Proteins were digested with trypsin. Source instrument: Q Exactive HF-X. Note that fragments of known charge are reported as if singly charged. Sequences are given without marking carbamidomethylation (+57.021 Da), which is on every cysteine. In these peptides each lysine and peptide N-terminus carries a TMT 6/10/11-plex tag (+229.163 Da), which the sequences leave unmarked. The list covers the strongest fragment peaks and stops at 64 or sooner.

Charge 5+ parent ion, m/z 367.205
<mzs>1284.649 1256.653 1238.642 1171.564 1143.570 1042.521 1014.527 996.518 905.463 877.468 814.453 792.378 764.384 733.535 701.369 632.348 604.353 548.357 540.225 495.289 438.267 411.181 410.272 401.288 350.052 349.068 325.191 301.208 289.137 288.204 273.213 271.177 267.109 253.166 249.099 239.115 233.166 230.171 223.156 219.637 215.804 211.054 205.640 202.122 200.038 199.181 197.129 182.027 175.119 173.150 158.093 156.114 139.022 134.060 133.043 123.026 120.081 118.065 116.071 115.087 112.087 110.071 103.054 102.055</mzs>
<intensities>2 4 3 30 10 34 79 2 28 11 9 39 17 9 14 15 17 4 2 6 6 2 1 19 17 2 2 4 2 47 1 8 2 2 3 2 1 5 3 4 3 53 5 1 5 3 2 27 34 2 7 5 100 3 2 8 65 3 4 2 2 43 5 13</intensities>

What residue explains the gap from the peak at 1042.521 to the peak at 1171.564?
A gap of 129.043 fits glutamate (E), residue mass 129.043.

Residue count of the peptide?
Peptide length = 13 residues.

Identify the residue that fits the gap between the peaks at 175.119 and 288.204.
For a gap of 113.085, the match is leucine or isoleucine (L/I), with residue mass 113.084.

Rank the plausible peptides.
#1 AHGHCLHEIFLLR	0.99

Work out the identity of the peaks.
a7 1014.53; Imm-F 120.08; y2 288.20; Imm-H 110.07; b5 792.38; b7 1042.52; y1 175.12; b8 1171.56; b6 905.46; y3 401.29; a5 764.38; a4 604.35; b4 632.35; Imm-E 102.06; a6 877.47; a8 1143.57; y2-NH3 271.18; y1-NH3 158.09; b3 495.29; b2 438.27; whole tag 230.17; a9 1256.65; b1 301.21; b2^2+ 219.64; y4 548.36; internal HE-H2O 249.10; Imm-C(cam) 133.04; b9 1284.65; internal HE 267.11; internal HE-CO 239.12; internal HCL 411.18; internal CLHE 540.23; Imm-R-NH3 112.09; a1 273.21; a2 410.27

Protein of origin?
Alkyldihydroxyacetonephosphate synthase, peroxisomal (AGPS, O00116), residues 186 to 198.

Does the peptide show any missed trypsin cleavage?
No, none.

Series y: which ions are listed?
y1, y2, y3 and y4.

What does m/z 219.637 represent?
The ion at m/z 219.637 is b2^2+, corresponding to the first 2 residues (AH), charge 2+.